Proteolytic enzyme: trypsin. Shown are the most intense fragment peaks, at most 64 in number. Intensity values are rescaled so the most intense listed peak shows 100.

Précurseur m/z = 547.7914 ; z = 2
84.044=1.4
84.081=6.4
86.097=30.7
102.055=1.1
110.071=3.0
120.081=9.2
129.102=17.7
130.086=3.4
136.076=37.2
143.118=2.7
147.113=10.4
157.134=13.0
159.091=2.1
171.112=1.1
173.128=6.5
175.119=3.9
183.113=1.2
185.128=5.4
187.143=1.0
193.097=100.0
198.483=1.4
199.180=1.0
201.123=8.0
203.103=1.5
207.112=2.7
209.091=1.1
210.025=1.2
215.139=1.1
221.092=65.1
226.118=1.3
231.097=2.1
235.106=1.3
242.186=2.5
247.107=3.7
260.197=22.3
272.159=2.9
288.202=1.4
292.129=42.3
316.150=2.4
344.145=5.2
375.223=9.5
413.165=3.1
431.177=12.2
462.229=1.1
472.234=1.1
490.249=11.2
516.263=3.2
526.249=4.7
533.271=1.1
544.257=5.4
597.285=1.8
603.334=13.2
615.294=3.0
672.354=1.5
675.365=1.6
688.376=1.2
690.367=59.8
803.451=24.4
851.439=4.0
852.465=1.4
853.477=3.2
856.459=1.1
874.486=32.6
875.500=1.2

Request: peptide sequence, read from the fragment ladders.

Precursor m/z = 547.7914, charge = 2+, neutral mass = 1093.568 Da.

With water plus a proton (19.018) as the starting point, the y ladder from the C-terminus reads:
y1 147.113: +128.095 = K
y2 260.197: +113.084 = L/I
y3 375.223: +115.026 = D
y4 490.249: +115.026 = D
y5 603.334: +113.085 = L/I
y6 690.367: +87.033 = S
y7 803.451: +113.084 = L/I
y8 874.486: +71.035 = A
The whole peptide (MH+) lies 220.09 above the last y ion, matching tentatively G + Y, order unknown

From a start of one proton (1.007), the b ions read from the N-terminal end:
b2 221.092: +220.085 = tentatively G + Y, order unknown
b3 292.129: +71.037 = A

Together the steps give [220.085 Da]ALSLDDLK, with each open stretch written as its mass. Any L could be I.

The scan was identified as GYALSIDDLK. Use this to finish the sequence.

220.085 = GY (calculated 220.085)
The peptide's calculated mass is 1093.566 Da.

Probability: 99%
Peak assignments:
| m/z | ion |
|---|---|
| 147.113 | y1+ |
| 260.197 | y2+ |
| 375.223 | y3+ |
| 490.249 | y4+ |
| 603.334 | y5+ |
| 690.367 | y6+ |
| 803.451 | y7+ |
| 874.486 | y8+ |
| 221.092 | b2+ |
| 292.129 | b3+ |
| 129.102 | y1-H2O+ |
| 130.086 | y1-NH3+ |
| 242.186 | y2-H2O+ |
| 672.354 | y6-H2O+ |
| 193.097 | a2+ |
| 157.134 | internal AL-CO |
| 173.128 | internal LS-CO |
| 183.113 | internal LS-H2O |
| 185.128 | internal AL |
| 201.123 | internal LS |
| 207.112 | internal YA-CO |
| 235.106 | internal YA |
| 272.159 | internal ALS |
| 316.150 | internal SID |
| 344.145 | internal IDD |
| 431.177 | internal SIDD |
| 84.081 | imm(K-NH3) |
| 86.097 | imm(L/I) |
| 136.076 | imm(Y) |